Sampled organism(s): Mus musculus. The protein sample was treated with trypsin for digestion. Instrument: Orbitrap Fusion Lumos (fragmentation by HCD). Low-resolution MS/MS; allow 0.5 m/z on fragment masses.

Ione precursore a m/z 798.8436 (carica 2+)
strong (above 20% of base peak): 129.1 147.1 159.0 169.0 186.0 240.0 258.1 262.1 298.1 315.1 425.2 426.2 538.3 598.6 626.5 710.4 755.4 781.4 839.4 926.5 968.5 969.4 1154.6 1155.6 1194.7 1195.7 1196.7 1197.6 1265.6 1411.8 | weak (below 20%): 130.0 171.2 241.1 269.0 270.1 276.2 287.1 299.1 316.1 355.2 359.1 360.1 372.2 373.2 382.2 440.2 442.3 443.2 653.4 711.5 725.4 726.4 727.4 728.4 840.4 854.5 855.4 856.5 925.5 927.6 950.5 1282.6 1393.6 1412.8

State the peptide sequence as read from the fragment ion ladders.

At charge 2+, a precursor m/z of 798.8436 gives a neutral mass of 1595.673 Da.

y fragments, read from the C-terminus, starting with one water and one proton (19.018):
y1 147.1: +128.1 = K/Q
y2 262.1: +115.0 = D
y3 425.2: +163.1 = Y
y4 538.3: +113.1 = L/I
y5 653.4: +115.1 = D
y6 710.4: +57.0 = G
y7 839.4: +129.0 = E
y8 968.5: +129.1 = E
y9 1154.6: +186.1 = W
y10 1282.6: +128.0 = K/Q
Step from the final y ion to the whole peptide (MH+): 314.1 = a gap that may be K/Q + W (this step gives no order)

Start at 1.007 (a proton) and follow the b series from the N-terminus:
b2 186.0: +185.0 = a gap that may be A + N, or G + K/Q (this step gives no order)
b3 315.1: +129.1 = E
b4 443.2: +128.1 = K/Q

What the steps support is [185.0 Da]E(K/Q)WEEGDLYD(K/Q); they leave the rest open. Each L may be isoleucine.

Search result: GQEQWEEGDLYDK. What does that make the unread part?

GQ accounts for the 185.0 gap (calc. 185.080).
The whole peptide comes to 1595.674 Da, against 1595.673 measured.

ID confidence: near certain, 99%
Assignments: 147.1 y1; 262.1 y2; 425.2 y3; 538.3 y4; 653.4 y5; 710.4 y6; 839.4 y7; 968.5 y8; 1154.6 y9; 1282.6 y10; 186.0 b2; 315.1 b3; 443.2 b4; 129.1 y1-18; 1393.6 y11-18; 169.0 b2-17; 298.1 b3-17; 287.1 a3; 159.0 immonium W; 711.5 y6 isotope; 840.4 y7 isotope; 969.4 y8 isotope; 1155.6 y9 isotope